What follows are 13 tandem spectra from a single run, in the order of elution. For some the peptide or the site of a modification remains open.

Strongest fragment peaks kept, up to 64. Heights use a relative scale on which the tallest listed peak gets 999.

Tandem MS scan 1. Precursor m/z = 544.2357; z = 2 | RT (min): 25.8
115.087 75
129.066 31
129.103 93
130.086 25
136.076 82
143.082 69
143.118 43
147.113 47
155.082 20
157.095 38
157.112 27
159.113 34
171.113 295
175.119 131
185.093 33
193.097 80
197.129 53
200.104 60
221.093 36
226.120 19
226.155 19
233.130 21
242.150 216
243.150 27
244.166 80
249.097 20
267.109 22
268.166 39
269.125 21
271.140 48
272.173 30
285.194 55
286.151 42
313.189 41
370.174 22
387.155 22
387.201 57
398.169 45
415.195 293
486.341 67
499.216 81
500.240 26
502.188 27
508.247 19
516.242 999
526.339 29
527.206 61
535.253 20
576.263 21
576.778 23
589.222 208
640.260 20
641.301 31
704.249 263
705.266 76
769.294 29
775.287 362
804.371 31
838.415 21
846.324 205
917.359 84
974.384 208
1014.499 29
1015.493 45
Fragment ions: 175.119 (y1), 502.188 (y4), 589.222 (y5), 704.249 (y6), 775.287 (y7), 846.324 (y8), 917.359 (y9), 974.384 (y10), 171.113 (b2), 242.150 (b3), 313.189 (b4), 143.118 (a2), 285.194 (a4), 200.104 (GAA internal), 271.140 (GAAA internal)
Call: LGAAADSDN(-17.03)DR - favoured, 70%

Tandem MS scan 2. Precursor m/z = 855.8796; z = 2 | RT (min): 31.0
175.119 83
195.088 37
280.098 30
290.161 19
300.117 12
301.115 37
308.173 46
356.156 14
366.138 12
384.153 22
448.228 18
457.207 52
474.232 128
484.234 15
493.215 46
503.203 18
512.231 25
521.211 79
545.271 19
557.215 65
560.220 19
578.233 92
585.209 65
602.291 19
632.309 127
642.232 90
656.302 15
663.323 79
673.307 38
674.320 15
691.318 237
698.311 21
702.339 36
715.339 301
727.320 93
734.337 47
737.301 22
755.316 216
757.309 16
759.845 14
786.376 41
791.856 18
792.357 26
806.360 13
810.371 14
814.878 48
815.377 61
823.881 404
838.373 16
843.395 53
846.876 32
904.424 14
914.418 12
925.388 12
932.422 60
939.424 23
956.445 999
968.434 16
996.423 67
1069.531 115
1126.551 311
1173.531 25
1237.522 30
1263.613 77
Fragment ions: 175.119 (y1), 474.232 (y4), 545.271 (y5), 602.291 (y6), 715.339 (y7), 786.376 (y8), 843.395 (y9), 956.445 (y10), 1069.531 (y11), 1126.551 (y12), 1263.613 (y13), 632.309 (y13²⁺), 734.337 (y15²⁺), 791.856 (y16²⁺), 301.115 (b4), 585.209 (b6), 642.232 (b7), 755.316 (b8), 925.388 (b10), 996.423 (b11), 1237.522 (b14), 457.207 (y4-NH3), 698.311 (y7-NH3), 939.424 (y10-NH3), 702.339 (y15-CH4SO²⁺), 384.153 (b5-CH4SO), 521.211 (b6-CH4SO), 578.233 (b7-CH4SO), 691.318 (b8-CH4SO), 737.301 (b8-H2O), 932.422 (b11-CH4SO), 1173.531 (b14-CH4SO), 557.215 (a6), 727.320 (a8), 968.434 (a11), 823.881 (precursor-CH4SO²⁺), 846.876 (precursor-H2O²⁺), 195.088 (HG internal), 300.117 (P(+15.99)GE internal), 308.173 (HGL internal), 792.357 (y16²⁺ M+1)
Call: GADGM(+15.99)HGLP(+15.99)GAP(+15.99)GAP(+15.99)GER - favoured, 75%

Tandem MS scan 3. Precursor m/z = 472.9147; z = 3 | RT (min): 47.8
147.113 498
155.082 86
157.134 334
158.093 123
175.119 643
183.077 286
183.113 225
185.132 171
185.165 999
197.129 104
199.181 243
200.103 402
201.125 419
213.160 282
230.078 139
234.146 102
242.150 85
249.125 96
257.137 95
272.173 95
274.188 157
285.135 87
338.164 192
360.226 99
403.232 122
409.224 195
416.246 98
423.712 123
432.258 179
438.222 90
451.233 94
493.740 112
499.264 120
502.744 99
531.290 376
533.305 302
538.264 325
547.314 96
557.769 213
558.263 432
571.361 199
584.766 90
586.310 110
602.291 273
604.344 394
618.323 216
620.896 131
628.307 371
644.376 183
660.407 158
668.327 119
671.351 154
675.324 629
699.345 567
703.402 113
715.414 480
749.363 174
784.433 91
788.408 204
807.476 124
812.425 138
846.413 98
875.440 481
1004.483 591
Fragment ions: 175.119 (y1), 409.224 (y3), 538.264 (y4), 675.324 (y5), 338.164 (y5²⁺), 788.408 (y6), 875.440 (y7), 438.222 (y7²⁺), 1004.483 (y8), 502.744 (y8²⁺), 602.291 (y10²⁺), 213.160 (b2), 158.093 (y1-NH3), 493.740 (y8-H2O²⁺), 557.769 (y9-H2O²⁺), 558.263 (y9-NH3²⁺), 185.165 (a2)
Call: VLAQESLHEYAR isolated at M+1 - secure, 99%
Modified residues: none
Molecular formula: C62H98N18O20

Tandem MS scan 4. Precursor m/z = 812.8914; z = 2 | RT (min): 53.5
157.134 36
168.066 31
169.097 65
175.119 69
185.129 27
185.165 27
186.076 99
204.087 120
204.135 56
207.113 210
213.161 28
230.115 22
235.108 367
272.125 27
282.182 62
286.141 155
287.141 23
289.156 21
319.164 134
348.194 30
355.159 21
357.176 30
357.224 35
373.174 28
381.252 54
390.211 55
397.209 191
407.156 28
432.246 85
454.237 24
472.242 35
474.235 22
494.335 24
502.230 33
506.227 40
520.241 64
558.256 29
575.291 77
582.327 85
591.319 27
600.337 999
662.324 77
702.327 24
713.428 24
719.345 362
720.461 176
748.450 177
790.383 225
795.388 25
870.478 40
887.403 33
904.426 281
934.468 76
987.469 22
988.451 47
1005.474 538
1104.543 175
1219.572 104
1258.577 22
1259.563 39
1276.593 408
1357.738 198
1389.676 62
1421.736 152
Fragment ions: 175.119 (y1), 390.211 (y4), 575.291 (y6), 662.324 (y7), 719.345 (y8), 790.383 (y9), 904.426 (y10), 1005.474 (y11), 1104.543 (y12), 1219.572 (y13), 1276.593 (y14), 1389.676 (y15), 235.108 (b2), 348.194 (b3), 520.241 (b5), 887.403 (y10-NH3), 987.469 (y11-H2O), 988.451 (y11-NH3), 1258.577 (y14-H2O), 1259.563 (y14-NH3), 502.230 (b5-H2O), 207.113 (a2), 157.134 (AI-CO internal), 185.129 (AI internal), 272.125 (GDV internal), 286.141 (IGD internal), 357.176 (AIGD internal), 373.174 (GDVT internal)
Call: YAIGDVTNAGSGQAGSR isolated at M+1 - secure, 99%
Modified residues: none
Molecular formula: C66H106N22O26

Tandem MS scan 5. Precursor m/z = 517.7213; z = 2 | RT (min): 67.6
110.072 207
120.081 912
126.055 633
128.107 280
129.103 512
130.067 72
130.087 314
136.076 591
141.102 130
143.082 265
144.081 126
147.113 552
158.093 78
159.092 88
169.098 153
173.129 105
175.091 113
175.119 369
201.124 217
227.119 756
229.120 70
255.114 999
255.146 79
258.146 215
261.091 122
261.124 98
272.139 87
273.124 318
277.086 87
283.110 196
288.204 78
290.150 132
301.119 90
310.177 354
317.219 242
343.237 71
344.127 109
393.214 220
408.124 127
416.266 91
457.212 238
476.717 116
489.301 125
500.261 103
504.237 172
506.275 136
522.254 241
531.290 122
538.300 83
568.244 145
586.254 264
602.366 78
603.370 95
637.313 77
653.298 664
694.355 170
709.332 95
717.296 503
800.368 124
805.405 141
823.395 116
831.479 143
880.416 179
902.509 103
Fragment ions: 147.113 (y1), 310.177 (y2), 457.212 (y3), 586.254 (y4), 717.296 (y5), 129.103 (y1-H2O), 130.087 (y1-NH3), 393.214 (y3-CH4SO), 522.254 (y4-CH4SO), 568.244 (y4-H2O), 653.298 (y5-CH4SO), 800.368 (y6-CH4SO), 301.119 (b2-NH3), 143.082 (a1), 290.150 (a2), 408.124 (MEM(+15.99) internal), 120.081 (imm F), 136.076 (imm Y)
Call: (+42.01)-QFMEM(+15.99)YK - probable, 85%
Modified residues: acetylation on the N-terminus and oxidation on M5
Molecular formula: C46H67N9O14S2

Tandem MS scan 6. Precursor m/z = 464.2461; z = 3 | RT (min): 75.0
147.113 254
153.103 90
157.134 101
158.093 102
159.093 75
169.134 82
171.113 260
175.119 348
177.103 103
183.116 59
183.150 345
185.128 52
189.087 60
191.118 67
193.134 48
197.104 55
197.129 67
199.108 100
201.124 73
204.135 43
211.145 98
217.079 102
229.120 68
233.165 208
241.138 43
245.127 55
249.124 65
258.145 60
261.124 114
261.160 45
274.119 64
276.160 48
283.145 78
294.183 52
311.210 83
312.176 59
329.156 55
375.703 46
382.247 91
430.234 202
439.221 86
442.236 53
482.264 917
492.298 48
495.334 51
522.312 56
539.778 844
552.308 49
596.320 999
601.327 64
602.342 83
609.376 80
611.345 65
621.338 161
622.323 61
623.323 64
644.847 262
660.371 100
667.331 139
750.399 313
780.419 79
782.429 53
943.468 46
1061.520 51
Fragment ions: 175.119 (y1), 750.399 (y6), 375.703 (y6²⁺), 482.264 (y8²⁺), 539.778 (y9²⁺), 596.320 (y10²⁺), 644.847 (y11²⁺), 430.234 (y11³⁺), 199.108 (b2), 158.093 (y1-NH3), 245.127 (y2-NH3), 1061.520 (y9-NH3), 294.183 (b3-H2O), 171.113 (a2), 183.150 (PL-CO internal), 201.124 (LS internal), 211.145 (PL internal), 229.120 (LD internal), 233.165 (FL-CO internal), 261.160 (FL internal), 329.156 (DGR internal)
Call: TPLDGRPMFLSR isolated at M+1 - probable, 90%
Modified residues: none
Molecular formula: C61H100N18O17S

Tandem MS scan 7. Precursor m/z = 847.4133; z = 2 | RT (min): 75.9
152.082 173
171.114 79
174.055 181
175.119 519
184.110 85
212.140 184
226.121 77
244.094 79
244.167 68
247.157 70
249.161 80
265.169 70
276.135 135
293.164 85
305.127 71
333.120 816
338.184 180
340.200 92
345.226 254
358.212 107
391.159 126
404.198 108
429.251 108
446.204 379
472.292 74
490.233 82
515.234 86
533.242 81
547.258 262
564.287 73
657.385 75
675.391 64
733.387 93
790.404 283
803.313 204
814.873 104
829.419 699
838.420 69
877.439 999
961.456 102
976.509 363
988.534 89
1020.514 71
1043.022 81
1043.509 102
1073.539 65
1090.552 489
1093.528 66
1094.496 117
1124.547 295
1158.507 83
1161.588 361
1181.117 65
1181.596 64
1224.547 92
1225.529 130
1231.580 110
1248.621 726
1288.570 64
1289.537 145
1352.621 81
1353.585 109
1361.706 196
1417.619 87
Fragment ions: 175.119 (y1), 345.226 (y3), 733.387 (y7), 790.404 (y8), 877.439 (y9), 976.509 (y10), 1090.552 (y11), 1161.588 (y12), 1248.621 (y13), 1361.706 (y14), 333.120 (b2), 446.204 (b3), 533.242 (b4), 305.127 (a2), 171.114 (AV internal), 490.233 (W(+31.99)LSA internal)
Call: NW(+31.99)LSANVSGSVSDAVR - probable, 90%
Modified residues: dioxidation on W2
Molecular formula: C70H112N22O27

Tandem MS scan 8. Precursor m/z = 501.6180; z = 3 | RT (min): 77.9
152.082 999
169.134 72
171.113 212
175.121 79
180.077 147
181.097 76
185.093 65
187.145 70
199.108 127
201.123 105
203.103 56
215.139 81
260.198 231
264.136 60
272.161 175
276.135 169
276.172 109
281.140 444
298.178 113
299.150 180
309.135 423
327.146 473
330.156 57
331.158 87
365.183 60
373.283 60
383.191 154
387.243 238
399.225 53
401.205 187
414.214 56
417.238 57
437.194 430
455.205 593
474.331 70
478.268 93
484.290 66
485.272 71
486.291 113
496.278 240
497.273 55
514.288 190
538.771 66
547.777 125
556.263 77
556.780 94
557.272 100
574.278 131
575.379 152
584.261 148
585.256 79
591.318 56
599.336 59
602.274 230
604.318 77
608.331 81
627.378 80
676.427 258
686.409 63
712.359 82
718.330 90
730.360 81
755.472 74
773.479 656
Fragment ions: 260.198 (y2), 373.283 (y3), 187.145 (y3²⁺), 474.331 (y4), 575.379 (y5), 676.427 (y6), 773.479 (y7), 387.243 (y7²⁺), 180.077 (b1), 327.146 (b2), 455.205 (b3), 602.274 (b4), 414.214 (b6²⁺), 755.472 (y7-H2O), 309.135 (b2-H2O), 437.194 (b3-H2O), 584.261 (b4-H2O), 712.359 (b5-H2O), 556.780 (b9-H2O²⁺), 557.272 (b9-NH3²⁺), 152.082 (a1), 299.150 (a2), 574.278 (a4), 171.113 (PT-CO internal), 181.097 (PT-H2O internal), 185.093 (TT-H2O internal), 199.108 (PT internal), 203.103 (TT internal), 215.139 (TL internal), 276.135 (FQ internal), 276.172 (FK internal), 401.205 (PTTT internal), 417.238 (TTTL internal), 514.288 (PTTTL internal)
Call: (+42.01)-HFQFKPTTTLIK - probable, 90%
Modified residues: acetylation on the N-terminus
Molecular formula: C72H111N17O18

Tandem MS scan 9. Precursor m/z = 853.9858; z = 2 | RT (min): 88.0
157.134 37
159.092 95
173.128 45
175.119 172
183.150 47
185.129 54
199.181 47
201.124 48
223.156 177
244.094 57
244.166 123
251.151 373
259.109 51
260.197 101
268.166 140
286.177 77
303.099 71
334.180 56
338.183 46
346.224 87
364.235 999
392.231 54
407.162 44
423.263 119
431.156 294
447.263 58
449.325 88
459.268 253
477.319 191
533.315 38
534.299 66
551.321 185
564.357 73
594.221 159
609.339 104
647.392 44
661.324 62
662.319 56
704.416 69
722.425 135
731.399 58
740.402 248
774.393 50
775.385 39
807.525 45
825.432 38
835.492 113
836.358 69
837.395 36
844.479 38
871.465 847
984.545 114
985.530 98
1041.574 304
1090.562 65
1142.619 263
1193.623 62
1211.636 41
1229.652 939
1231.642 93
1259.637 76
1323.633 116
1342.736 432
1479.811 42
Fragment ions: 175.119 (y1), 459.268 (y4), 661.324 (y6), 871.465 (y8), 984.545 (y9), 1041.574 (y10), 1142.619 (y11), 1229.652 (y12), 1342.736 (y13), 740.402 (y14²⁺), 364.235 (b3), 477.319 (b4), 564.357 (b5), 722.425 (b7), 1211.636 (y12-H2O), 731.399 (y14-H2O²⁺), 346.224 (b3-H2O), 647.392 (b6-H2O), 704.416 (b7-H2O), 199.181 (a2), 449.325 (a4), 844.479 (precursor-H2O²⁺), 173.128 (LS-CO internal), 201.124 (LS internal), 223.156 (LH-CO internal), 251.151 (LH internal), 268.166 (GIP internal), 338.183 (HLS internal)
Call: LLHLSTGIPLSDAVNR isolated at M+1 - secure, 99%
Modified residues: none
Molecular formula: C75H128N22O23

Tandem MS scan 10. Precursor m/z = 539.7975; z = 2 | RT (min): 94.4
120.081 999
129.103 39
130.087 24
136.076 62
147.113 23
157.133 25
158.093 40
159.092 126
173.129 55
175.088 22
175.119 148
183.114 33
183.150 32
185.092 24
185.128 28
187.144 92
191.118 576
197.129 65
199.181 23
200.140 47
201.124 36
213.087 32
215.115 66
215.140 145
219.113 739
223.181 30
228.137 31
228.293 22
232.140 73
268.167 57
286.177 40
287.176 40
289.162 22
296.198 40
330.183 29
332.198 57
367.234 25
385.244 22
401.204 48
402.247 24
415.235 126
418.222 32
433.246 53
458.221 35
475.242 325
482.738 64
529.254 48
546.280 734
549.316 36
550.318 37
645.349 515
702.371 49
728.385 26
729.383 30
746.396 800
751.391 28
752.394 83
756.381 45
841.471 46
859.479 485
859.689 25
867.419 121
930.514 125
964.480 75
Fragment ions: 175.119 (y1), 232.140 (y2), 418.222 (y3), 475.242 (y4), 546.280 (y5), 645.349 (y6), 746.396 (y7), 859.479 (y8), 930.514 (y9), 219.113 (b2), 332.198 (b3), 433.246 (b4), 158.093 (y1-NH3), 215.115 (y2-NH3), 529.254 (y5-NH3), 728.385 (y7-H2O), 841.471 (y8-H2O), 415.235 (b4-H2O), 191.118 (a2), 157.133 (AL-CO internal), 173.129 (TV-CO internal), 183.114 (TV-H2O internal), 185.128 (AL internal), 187.144 (LT-CO internal), 197.129 (LT-H2O internal), 201.124 (TV internal), 215.140 (LT internal), 228.137 (VAG internal), 268.167 (ALT-H2O internal), 286.177 (ALT internal), 385.244 (ALTV internal), 120.081 (imm F), 159.092 (imm W), 729.383 (y7-H2O M+1)
Call: FALTVAGWGR isolated at M+1 - secure, 99%
Modified residues: none
Molecular formula: C51H76N14O12

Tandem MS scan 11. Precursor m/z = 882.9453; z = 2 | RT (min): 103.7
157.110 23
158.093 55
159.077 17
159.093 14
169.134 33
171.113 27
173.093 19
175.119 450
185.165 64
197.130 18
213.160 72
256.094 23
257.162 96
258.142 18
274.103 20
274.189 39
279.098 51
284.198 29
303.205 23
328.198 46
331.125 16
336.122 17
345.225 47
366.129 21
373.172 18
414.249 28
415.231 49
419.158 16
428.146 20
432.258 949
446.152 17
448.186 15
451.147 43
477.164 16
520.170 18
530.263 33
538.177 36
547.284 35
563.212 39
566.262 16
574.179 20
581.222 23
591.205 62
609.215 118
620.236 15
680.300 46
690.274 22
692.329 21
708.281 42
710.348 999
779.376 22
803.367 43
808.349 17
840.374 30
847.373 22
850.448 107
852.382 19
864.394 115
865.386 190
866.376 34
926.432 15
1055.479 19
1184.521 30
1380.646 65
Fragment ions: no ion series assigned
Call: no peptide assigned

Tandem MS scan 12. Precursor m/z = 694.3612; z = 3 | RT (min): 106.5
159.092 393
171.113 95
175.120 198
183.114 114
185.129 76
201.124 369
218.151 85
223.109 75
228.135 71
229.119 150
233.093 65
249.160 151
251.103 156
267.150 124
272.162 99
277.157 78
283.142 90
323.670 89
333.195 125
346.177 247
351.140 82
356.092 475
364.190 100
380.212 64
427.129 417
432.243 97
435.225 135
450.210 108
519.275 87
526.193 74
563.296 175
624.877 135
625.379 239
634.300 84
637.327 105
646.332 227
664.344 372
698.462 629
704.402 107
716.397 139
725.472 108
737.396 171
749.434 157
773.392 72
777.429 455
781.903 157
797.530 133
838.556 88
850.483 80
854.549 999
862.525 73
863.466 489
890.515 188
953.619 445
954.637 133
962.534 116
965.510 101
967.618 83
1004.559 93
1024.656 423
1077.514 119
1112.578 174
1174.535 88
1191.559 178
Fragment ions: 333.195 (y2), 519.275 (y3), 634.300 (y4), 1077.514 (y8), 1191.559 (y9), 351.140 (b3), 450.210 (b4), 563.296 (b5), 664.344 (b6), 777.429 (b7), 890.515 (b8), 1004.559 (b9), 781.903 (b14²⁺), 1174.535 (y9-NH3), 646.332 (b6-H2O), 323.670 (b6-H2O²⁺), 380.212 (b7-H2O²⁺), 773.392 (b14-NH3²⁺), 749.434 (a7), 159.092 (imm W)
Call: RGDVLTLLNSNNKDWWK plus a sodium ion in place of a proton (+21.982 Da), site not determined - probable, 90%

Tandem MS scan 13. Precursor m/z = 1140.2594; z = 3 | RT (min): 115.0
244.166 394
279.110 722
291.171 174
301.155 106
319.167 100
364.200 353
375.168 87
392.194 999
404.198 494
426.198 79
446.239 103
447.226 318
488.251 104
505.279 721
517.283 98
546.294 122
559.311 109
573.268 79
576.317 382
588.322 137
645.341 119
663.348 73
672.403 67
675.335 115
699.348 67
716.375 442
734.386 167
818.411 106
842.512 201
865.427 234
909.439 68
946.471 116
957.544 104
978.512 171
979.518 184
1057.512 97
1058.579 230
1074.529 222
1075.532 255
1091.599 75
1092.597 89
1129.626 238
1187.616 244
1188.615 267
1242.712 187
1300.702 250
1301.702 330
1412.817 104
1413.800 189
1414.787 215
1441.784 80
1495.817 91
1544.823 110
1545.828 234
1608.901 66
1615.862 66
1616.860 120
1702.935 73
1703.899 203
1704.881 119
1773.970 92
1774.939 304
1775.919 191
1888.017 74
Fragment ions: 446.239 (y4), 672.403 (y6), 842.512 (y8), 957.544 (y9), 1058.579 (y10), 1129.626 (y11), 1242.712 (y12), 1412.817 (y14), 319.167 (b2), 447.226 (b3), 546.294 (b4), 675.335 (b5), 909.439 (b7), 301.155 (b2-H2O), 291.171 (a2)
Call: (+42.01)-LYQVEYAMEAISHAGTSLGILATDGILLAAER - uncertain, 40%

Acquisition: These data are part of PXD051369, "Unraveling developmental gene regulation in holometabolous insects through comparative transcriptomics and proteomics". The sample analysed here came from Bombyx mori. Sample conditions: material: whole animal; time: pupa, day 3 post-pupation; stage: pupa. Digest: trypsin. Mass spectrometer Orbitrap Exploris 480, fragmentation HCD.